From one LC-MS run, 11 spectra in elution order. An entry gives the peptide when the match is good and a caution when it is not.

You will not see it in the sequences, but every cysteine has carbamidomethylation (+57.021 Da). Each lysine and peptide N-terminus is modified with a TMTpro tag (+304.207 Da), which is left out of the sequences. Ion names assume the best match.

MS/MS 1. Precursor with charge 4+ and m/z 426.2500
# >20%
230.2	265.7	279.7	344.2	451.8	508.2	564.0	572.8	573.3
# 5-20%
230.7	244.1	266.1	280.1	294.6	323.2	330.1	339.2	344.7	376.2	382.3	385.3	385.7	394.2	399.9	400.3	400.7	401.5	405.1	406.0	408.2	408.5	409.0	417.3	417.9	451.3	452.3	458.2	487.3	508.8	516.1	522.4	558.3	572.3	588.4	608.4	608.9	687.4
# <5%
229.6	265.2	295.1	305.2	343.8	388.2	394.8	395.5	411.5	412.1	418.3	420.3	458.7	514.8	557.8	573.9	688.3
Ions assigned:
230.7	y4++
522.4	y10++
557.8	y11++ +A
376.2	b1 +A
588.4	b3 +LV
572.8	b9++
344.2	y3-NH3
458.2	y9++ or b7++
Leading candidate: ALVAQGAEVVVADR [0.65]

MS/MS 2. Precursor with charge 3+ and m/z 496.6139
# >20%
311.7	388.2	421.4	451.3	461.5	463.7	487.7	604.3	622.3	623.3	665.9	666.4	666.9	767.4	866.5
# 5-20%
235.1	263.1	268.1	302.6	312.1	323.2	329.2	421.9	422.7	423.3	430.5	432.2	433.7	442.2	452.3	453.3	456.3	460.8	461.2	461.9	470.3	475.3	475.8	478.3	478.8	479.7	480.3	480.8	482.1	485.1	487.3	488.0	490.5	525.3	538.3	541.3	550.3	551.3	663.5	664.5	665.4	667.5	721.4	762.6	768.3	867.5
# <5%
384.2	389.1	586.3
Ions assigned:
388.2	y4
525.3	y5 +H
263.1	y5++
622.3	y6 +P
311.7	y6++
721.4	y7 +V
604.3	b3 +ELG
767.4	b4 +Y
866.5	b5 +V
389.1	y4 13C
623.3	y6 13C
768.3	b4 13C
867.5	b5 13C
Leading candidate: ELGYVPHAAAR [0.99]
Backbone bonds with an ion: 5 of 10

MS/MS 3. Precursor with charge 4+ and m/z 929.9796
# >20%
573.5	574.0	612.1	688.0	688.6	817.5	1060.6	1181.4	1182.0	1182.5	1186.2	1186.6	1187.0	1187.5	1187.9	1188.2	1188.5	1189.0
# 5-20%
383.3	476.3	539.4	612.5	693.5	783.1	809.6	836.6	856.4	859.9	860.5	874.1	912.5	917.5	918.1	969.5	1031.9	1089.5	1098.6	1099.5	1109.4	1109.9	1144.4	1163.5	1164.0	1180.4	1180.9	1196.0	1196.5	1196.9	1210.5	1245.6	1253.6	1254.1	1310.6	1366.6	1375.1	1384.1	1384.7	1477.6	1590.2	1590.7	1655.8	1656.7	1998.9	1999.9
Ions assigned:
383.3	y4++
476.3	y6++ +GE
859.9	y13++
917.5	y14++ +D
612.1	y14+++
1031.9	y16++ +LD
688.0	y16+++
1089.5	y17++ +D
1210.5	y19++ +NQ
1254.1	y20++ +S
874.1	y21+++ +L
1590.2	y26++
1060.6	y26+++
1109.4	y27+++ +F
539.4	b2 +SF
693.5	b4 +PG
856.4	b5 +Y
969.5	b6 +L
1098.6	b7 +E
1655.8	b12
1998.9	b15 +LDD
1384.1	b22++
1182.0	b27+++
1384.7	a10
1099.5	b7 13C
1656.7	b12 13C
1999.9	b15 13C
Leading candidate: SFPGYLELSNQDLDDLRQPSGEGETGKR [0.99]
Backbone bonds with an ion: 15 of 27

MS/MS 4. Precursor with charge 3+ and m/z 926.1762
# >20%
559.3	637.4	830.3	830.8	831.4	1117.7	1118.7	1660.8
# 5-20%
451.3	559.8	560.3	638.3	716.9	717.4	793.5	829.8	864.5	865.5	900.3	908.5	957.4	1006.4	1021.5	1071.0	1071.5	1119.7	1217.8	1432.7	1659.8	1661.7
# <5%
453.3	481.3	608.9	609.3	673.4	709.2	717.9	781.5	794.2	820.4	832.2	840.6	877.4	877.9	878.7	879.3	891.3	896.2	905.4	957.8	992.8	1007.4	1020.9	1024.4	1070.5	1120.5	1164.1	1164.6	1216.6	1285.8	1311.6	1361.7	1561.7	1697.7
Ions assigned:
451.3	y1 +K
637.4	y2 +W
793.5	y4 +GV
864.5	y5 +A
1117.7	y8 +PGV
559.3	y8++
1216.6	y9 +V
608.9	y9++
820.4	b5
877.4	b6 +G
1006.4	b7 +E
1361.7	b11
1432.7	b12 +A
716.9	b12++
1659.8	b14 +QV
830.8	b14++
1071.0	b20++
638.3	y2 13C
865.5	y5 13C
1007.4	b7 13C
1660.8	b14 13C
Leading candidate: EVGTEGELGGQAQVPGVAGVWK [0.99]
Backbone bonds with an ion: 11 of 21

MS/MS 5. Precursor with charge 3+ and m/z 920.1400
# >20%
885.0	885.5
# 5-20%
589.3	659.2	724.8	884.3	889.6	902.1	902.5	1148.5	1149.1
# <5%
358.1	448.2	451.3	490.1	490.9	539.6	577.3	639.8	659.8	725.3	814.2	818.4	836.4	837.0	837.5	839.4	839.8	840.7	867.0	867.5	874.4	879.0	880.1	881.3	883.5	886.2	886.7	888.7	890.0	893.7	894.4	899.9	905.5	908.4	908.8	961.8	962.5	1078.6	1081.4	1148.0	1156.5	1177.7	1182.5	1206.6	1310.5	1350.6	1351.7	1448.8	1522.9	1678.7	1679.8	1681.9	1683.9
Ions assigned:
448.2	y4
577.3	y5 +E
836.4	y7 +CV
1081.4	y9 +NM
1182.5	y10 +T
1310.5	y11 +Q
1177.7	b9
1448.8	b12 +TGI
839.4	b14++ +QT
1206.6	b20++
818.4	y7-H2O
1148.5	y21-NH3++
Leading candidate: AAGVTQFVVTGIQTNMCVETTAR [0.90]
Backbone bonds with an ion: 8 of 22

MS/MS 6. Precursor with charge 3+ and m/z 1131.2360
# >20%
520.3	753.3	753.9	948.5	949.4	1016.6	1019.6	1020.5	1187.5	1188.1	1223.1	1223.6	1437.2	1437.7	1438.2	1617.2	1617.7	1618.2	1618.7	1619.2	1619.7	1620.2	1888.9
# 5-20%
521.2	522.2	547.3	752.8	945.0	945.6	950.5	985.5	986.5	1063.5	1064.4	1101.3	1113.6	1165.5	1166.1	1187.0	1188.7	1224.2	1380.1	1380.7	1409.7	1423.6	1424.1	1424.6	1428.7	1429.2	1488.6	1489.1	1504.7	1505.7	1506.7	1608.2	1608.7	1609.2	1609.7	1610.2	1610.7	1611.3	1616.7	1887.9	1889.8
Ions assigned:
520.3	y5
948.5	y9
1063.5	y10 +D
1504.7	y14
753.3	y14++
1187.5	y22++
1380.1	y26++
1423.6	y27++ +S
547.3	b2 +LE
1019.6	b7
1887.9	b15
945.0	b15++
1223.1	b20++
1437.2	b24++
1609.2	b28++
1165.5	b8-NH3 or b19++
521.2	y5 13C
1020.5	b7 13C
Leading candidate: LESAQADYLLGHLGDIGRDDTLVDAGCGR [0.90]
Backbone bonds with an ion: 8 of 28

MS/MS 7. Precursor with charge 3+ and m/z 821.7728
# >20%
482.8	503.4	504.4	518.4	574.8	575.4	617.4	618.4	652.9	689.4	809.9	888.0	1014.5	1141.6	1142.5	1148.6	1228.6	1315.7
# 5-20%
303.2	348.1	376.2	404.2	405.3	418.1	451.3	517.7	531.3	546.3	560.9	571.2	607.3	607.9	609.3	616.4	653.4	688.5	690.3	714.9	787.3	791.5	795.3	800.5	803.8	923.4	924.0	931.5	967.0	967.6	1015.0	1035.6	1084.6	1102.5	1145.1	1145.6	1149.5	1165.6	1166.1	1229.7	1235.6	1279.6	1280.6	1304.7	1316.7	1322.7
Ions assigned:
303.2	y3 +GAR
418.1	y4 +D
531.3	y5 +I
618.4	y6 +S
689.4	y7 +A
931.5	y9 +LE
1141.6	y11 +PL
571.2	y11++
1228.6	y12 +S
1315.7	y13 +S
714.9	y14++ +I
376.2	b1 +A
546.3	b3 +VA
617.4	b4 +A
688.5	b5 +A
482.8	b7++ +EM[+15.9949]
1035.6	b8 +A
1148.6	b9 +I
574.8	b9++
1235.6	b10 +S
1322.7	b11 +S
888.0	b15++
923.4	b16++ +A
967.0	b17++ +S
1145.1	b21++
1304.7	b11-H2O
652.9	b11-H2O++
1014.5	b18-H2O++
348.1	a1
518.4	a3
800.5	y8-H2O or b6-NH3
690.3	y7 13C
1142.5	y11 13C
1149.5	b9 13C
1229.7	y12 13C
1316.7	y13 13C
Leading candidate: AVAAAEM[+15.9949]AISSPLLEASIDGAR [0.99]
Backbone bonds with an ion: 16 of 21

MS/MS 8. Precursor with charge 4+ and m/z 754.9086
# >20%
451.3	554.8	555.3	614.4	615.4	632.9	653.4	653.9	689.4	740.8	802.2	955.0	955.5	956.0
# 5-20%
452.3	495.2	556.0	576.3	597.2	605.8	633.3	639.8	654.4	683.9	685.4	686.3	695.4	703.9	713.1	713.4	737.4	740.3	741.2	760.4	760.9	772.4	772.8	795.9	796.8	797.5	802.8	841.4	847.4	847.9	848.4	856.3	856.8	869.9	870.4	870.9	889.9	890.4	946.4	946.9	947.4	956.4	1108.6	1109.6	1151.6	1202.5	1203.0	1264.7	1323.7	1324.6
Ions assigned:
451.3	y1 +K
614.4	y2 +Y
685.4	y3 +A
848.4	y4 +Y
1108.6	y6 +PY
554.8	y6++
639.8	y8++ +GI
740.8	y10++ +NS
847.9	y12++ +TL
1109.6	b7
605.8	b8++ +T
1323.7	b9 +I
713.1	b10++ +T
869.9	b13++ +LNS
955.5	b15++ +GI
703.9	b10-H2O++
760.4	b11-H2O++
452.3	y1 13C
615.4	y2 13C
686.3	y3 13C
1324.6	b9 13C
Leading candidate: VVDENTFTITLNSGIPYYAYK [0.99]
Backbone bonds with an ion: 11 of 20

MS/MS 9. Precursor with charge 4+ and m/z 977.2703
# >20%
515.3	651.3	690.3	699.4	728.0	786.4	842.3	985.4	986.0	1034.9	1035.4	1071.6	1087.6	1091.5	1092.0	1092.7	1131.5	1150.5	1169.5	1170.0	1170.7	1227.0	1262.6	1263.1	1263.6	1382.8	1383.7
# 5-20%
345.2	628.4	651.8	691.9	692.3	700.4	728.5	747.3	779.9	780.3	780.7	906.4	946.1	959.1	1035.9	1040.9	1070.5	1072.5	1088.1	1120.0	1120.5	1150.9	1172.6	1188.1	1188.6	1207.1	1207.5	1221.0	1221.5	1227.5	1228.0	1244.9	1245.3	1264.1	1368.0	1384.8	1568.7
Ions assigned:
345.2	y3 +GIR
515.3	y5 +GL
628.4	y6 +L
699.4	y7 +A
786.4	y8 +S
1071.6	y11 +GDL
1172.6	y12 +T
1382.8	y14 +PL
691.9	y14++
1568.7	y16 +DA
986.0	b15++
1035.4	b16++ +V
1091.5	b17++ +I
1120.5	b18++ +G
1170.0	b19++ +V
1227.0	b20++ +D
1263.1	b21++ +A
1368.0	b23++ +PL
700.4	y7 13C
1072.5	y11 13C
1383.7	y14 13C
Leading candidate: DDDKGDDAGGGGTTVVIGVDAPLTGDLSALGLGIR [0.90]
Backbone bonds with an ion: 14 of 34

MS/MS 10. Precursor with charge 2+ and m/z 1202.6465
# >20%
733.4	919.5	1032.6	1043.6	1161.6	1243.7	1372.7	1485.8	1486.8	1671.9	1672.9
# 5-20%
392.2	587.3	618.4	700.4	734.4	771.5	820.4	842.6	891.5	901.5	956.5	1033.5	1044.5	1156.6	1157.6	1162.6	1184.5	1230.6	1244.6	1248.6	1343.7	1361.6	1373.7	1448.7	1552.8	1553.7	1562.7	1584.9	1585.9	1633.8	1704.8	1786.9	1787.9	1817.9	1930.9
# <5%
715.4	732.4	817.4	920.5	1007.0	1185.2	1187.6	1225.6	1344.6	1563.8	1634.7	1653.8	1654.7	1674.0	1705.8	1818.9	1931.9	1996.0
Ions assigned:
587.3	y5
700.4	y6 +L
771.5	y7 +A
842.6	y8 +A
956.5	y9 +N
1043.6	y10 +S
1156.6	y11 +L
1243.7	y12 +S
1372.7	y13 +E
1485.8	y14 +L
1584.9	y15 +V
1671.9	y16 +S
1786.9	y17 +D
1007.0	y19++ +PE
392.2	b1 +S
618.4	b3 +PE
733.4	b4 +D
820.4	b5 +S
919.5	b6 +V
1032.6	b7 +L
1161.6	b8 +E
1248.6	b9 +S
1361.6	b10 +L
1448.7	b11 +S
1562.7	b12 +N
1633.8	b13 +A
1704.8	b14 +A
1817.9	b15 +L
1930.9	b16 +L
1225.6	y12-H2O
1653.8	y16-H2O
1996.0	y19-NH3
715.4	b4-H2O
901.5	b6-H2O
1230.6	b9-H2O
1343.7	b10-H2O
891.5	a6
734.4	b4 13C
920.5	b6 13C
1033.5	b7 13C
1044.5	y10 13C
1157.6	y11 13C
1162.6	b8 13C
1244.6	y12 13C
1344.6	b10-H2O 13C
1373.7	y13 13C
1486.8	y14 13C
1563.8	b12 13C
1585.9	y15 13C
1634.7	b13 13C
1654.7	y16-H2O 13C
1672.9	y16 13C
1705.8	b14 13C
1787.9	y17 13C
1818.9	b15 13C
1931.9	b16 13C
Leading candidate: SPEDSVLESLSNAALLEAVR [0.99]
Backbone bonds with an ion: 15 of 19

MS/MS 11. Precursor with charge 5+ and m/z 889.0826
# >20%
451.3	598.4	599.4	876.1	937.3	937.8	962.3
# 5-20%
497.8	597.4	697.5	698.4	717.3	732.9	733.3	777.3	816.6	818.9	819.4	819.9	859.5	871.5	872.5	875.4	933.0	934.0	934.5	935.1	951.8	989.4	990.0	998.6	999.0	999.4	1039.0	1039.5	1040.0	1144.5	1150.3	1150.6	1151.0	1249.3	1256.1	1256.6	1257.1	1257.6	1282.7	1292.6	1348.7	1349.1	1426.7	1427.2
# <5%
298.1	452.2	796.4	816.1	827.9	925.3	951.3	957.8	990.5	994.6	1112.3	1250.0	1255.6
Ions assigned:
451.3	y1 +K
598.4	y2 +F
697.5	y3 +V
994.6	y6 +PEA
497.8	y6++
859.5	y21+++
875.4	b6
998.6	b16++
1256.6	b21++
1426.7	b24++ +ALR
1282.7	b22-H2O++
452.2	y1 13C
599.4	y2 13C
698.4	y3 13C
Leading candidate: TTGTPLTYETLATLVEQCAGVALRPAELADPEAVFK [0.60]

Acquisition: Taxonomy: Streptomyces formicae. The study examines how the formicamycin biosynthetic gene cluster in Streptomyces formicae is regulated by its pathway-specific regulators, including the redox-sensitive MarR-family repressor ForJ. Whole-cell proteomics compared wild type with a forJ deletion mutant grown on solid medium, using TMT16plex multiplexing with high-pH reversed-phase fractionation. Sample conditions: material: whole-cell biomass; medium: SFM agar; time: 5 days growth. enzyme=trypsin. Data were collected with CID fragmentation on Orbitrap Eclipse. Fragment masses are of low resolution, good to about 0.5 m/z.